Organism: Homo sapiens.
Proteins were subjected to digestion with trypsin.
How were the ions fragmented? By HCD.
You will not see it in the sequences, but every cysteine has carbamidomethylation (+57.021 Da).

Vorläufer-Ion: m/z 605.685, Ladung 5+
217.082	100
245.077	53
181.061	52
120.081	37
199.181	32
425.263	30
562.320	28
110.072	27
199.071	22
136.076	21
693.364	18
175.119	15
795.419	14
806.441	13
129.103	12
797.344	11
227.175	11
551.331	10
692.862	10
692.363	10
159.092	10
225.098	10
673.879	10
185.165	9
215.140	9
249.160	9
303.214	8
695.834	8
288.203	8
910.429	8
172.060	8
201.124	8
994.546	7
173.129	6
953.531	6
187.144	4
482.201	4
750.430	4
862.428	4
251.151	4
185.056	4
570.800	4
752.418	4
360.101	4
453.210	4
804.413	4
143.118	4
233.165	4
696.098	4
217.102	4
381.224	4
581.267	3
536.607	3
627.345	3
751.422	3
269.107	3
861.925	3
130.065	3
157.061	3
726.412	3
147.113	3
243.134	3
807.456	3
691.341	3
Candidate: DEDSLHQTDLFDSHMLWFLMHHLR with an M+1 precursor (strong, 90%)
Modifications: none
Elemental formula: C135H195N37O39S2
Calculated mass: 3022.3854 Da
Source protein: DDB1- and CUL4-associated factor 8 (DCAF8, Q5TAQ9)
Position in protein: 530-553
Organism: Homo sapiens
Measured neutral mass: 3023.389 Da (M+1 peak)
Order taken from the database: D1-E2, S4-F11, S13-H14, M15-F18
Peak annotations: Imm-H 110.072 | Imm-F 120.081 | Imm-W 159.092 | SL-CO internal 173.129 | y1 175.119 | SL internal 201.124 | a2 217.082 | SH internal 225.098 | b2 245.077 | LH internal 251.151 | HM internal 269.107 | y2 288.203 | b3 360.101 | y3 425.263 | DSLH internal 453.210 | HQTD internal 482.201 | y12 3+ 536.607 | y4 562.320 | y10 2+ 692.363 | y10 2+ isotope 692.862 | y5 693.364 | y12 2+ 804.413 | y6 806.441 | y13 2+ 861.925 | y13 2+ isotope 862.428